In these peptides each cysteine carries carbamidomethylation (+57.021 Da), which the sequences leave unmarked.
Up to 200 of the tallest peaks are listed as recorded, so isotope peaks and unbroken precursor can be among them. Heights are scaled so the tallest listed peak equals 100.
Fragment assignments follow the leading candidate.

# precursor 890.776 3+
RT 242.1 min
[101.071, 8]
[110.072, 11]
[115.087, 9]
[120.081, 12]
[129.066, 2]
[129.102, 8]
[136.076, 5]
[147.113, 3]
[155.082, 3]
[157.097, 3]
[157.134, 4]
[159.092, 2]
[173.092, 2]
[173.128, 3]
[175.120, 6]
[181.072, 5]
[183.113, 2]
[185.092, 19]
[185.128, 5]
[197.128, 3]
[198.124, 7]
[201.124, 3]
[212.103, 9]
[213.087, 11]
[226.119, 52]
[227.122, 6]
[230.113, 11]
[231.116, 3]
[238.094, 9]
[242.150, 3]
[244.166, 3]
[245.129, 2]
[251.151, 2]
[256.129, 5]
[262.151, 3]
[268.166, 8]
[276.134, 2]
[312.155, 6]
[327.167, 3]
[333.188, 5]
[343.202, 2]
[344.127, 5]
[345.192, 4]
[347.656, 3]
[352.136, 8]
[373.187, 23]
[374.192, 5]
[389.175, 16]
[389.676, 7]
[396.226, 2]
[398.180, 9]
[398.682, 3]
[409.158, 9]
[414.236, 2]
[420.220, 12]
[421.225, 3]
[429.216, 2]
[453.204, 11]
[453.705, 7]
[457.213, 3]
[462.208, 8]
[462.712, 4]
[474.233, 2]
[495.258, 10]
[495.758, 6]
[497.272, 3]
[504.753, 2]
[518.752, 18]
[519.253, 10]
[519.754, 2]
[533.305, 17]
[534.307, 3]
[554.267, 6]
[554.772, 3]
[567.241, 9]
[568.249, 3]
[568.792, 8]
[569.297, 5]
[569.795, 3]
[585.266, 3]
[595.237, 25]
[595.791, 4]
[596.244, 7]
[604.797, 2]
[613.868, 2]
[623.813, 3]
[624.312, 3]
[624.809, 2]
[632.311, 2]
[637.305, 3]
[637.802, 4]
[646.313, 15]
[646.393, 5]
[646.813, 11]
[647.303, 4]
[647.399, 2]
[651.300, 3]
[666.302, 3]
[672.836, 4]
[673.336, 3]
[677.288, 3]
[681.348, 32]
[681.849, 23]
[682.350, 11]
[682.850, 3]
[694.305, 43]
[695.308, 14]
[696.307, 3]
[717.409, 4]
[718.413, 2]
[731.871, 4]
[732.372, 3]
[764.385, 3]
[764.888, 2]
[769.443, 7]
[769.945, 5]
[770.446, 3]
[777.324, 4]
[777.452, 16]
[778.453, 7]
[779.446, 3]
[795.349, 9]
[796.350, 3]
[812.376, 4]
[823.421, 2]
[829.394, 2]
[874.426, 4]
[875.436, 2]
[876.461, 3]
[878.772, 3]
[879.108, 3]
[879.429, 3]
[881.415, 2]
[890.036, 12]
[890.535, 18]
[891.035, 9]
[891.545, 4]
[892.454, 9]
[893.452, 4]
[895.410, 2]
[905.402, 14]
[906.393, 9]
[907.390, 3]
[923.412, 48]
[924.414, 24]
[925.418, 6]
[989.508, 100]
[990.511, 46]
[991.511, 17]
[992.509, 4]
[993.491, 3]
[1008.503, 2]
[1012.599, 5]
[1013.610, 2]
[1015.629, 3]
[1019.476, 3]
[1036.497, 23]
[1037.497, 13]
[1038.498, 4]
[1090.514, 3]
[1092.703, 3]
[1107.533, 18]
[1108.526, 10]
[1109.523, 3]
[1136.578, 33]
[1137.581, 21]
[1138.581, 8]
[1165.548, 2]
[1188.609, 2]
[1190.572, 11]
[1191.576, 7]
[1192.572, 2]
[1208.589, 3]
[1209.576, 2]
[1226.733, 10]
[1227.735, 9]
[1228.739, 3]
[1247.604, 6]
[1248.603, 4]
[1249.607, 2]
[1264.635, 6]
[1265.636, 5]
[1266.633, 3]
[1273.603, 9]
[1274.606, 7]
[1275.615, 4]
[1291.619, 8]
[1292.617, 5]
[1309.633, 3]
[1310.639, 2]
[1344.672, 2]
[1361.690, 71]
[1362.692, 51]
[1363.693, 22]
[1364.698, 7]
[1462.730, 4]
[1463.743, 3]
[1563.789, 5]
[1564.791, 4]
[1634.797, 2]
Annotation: {"175.120": "y1 +R", "262.151": "y2 +S", "333.188": "y3 +A", "420.220": "y4 +S", "533.305": "y5 +L", "646.393": "y6 +I", "892.454": "y8 +DM", "989.508": "y9 +P", "495.258": "y9^2", "1136.578": "y10 +F", "568.792": "y10^2", "1264.635": "y11 +Q", "1361.690": "y12 +P", "681.348": "y12^2", "1462.730": "y13 +T", "731.871": "y13^2", "1563.789": "y14 +T", "238.094": "b2 +(carb)-GH", "352.136": "b3 +N", "409.158": "b4 +G", "595.237": "b5 +W", "694.305": "b6 +V", "347.656": "b6^2", "795.349": "b7 +T", "398.180": "b7^2", "923.412": "b8 +Q", "462.208": "b8^2", "1036.497": "b9 +I", "518.752": "b9^2", "1107.533": "b10 +A", "554.267": "b10^2", "1208.589": "b11 +T", "604.797": "b11^2", "1309.633": "b12 +T", "1247.604": "y11-17", "623.813": "y11-18^2", "1344.672": "y12-17", "672.836": "y12-17^2", "389.175": "b7-18^2", "905.402": "b8-18", "906.393": "b8-17", "453.204": "b8-18^2", "1019.476": "b9-17", "1090.514": "b10-17", "1190.572": "b11-18", "595.791": "b11-18^2", "1291.619": "b12-18", "646.313": "b12-18^2", "881.415": "b16-17^2", "567.241": "a5", "1008.503": "a9", "155.082": "internal-AT-18", "157.134": "internal-IA-28", "173.092": "internal-AT", "173.128": "internal-VT-28", "183.113": "internal-VT-18", "185.092": "internal-PD-28", "185.128": "internal-IA", "198.124": "internal-PQ-28", "201.124": "internal-VT", "212.103": "internal-TQ-18", "213.087": "internal-PD", "226.119": "internal-PQ", "230.113": "internal-TQ", "242.150": "internal-QI", "245.129": "internal-FP", "276.134": "internal-QF", "327.167": "internal-TPQ", "344.127": "internal-PDM", "373.187": "internal-PQF", "414.236": "internal-TQIA", "457.213": "internal-PDMI", "474.233": "internal-TPQF", "585.266": "internal-PQFPD", "101.071": "imm Q", "110.072": "imm H", "120.081": "imm F", "159.092": "imm W", "227.122": "internal-PQ 13C", "231.116": "internal-TQ 13C", "374.192": "internal-PQF 13C", "389.676": "b7-18^2 13C", "398.682": "b7^2 13C", "421.225": "y4 13C", "453.705": "b8-18^2 13C", "462.712": "b8^2 13C", "495.758": "y9^2 13C", "519.253": "b9^2 13C", "519.754": "b9^2 13C2", "534.307": "y5 13C", "554.772": "b10^2 13C", "568.249": "a5 13C", "569.297": "y10^2 13C", "569.795": "y10^2 13C2", "596.244": "b5 13C", "624.312": "y11-18^2 13C", "624.809": "y11-18^2 13C2", "646.813": "b12-18^2 13C", "647.399": "y6 13C", "673.336": "y12-17^2 13C", "681.849": "y12^2 13C", "682.350": "y12^2 13C2", "682.850": "y12^2 13C3", "695.308": "b6 13C", "696.307": "b6 13C2", "732.372": "y13^2 13C", "796.350": "b7 13C", "893.452": "y8 13C", "907.390": "b8-17 13C", "924.414": "b8 13C", "925.418": "b8 13C2", "990.511": "y9 13C", "991.511": "y9 13C2", "992.509": "y9 13C3", "1037.497": "b9 13C", "1038.498": "b9 13C2", "1137.581": "y10 13C", "1138.581": "y10 13C2", "1191.576": "b11-18 13C", "1192.572": "b11-18 13C2", "1248.603": "y11-17 13C", "1249.607": "y11-17 13C2", "1265.636": "y11 13C", "1266.633": "y11 13C2", "1292.617": "b12-18 13C", "1310.639": "b12 13C", "1362.692": "y12 13C", "1363.693": "y12 13C2", "1364.698": "y12 13C3", "1463.743": "y13 13C", "1564.791": "y14 13C"}
First choice: (carb)-GHNGWVTQIATTPQFPDMILSASR (confidence 0.99)
Molecular formula: C117H180N34O36S
Theoretical neutral mass: 2669.3020 Da
Matched intensity: 81%
Bond coverage: 21 of 23
Protein match: Small ribosomal subunit protein RACK1 (RACK1, P63244)
Position in protein: 13-36
Protein's organism: Homo sapiens

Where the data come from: This sample is of Homo sapiens origin. Conditions of this sample: material: cell line; strain: KURAMOCHI. The sample was digested using trypsin. MS/MS fragmentation: HCD.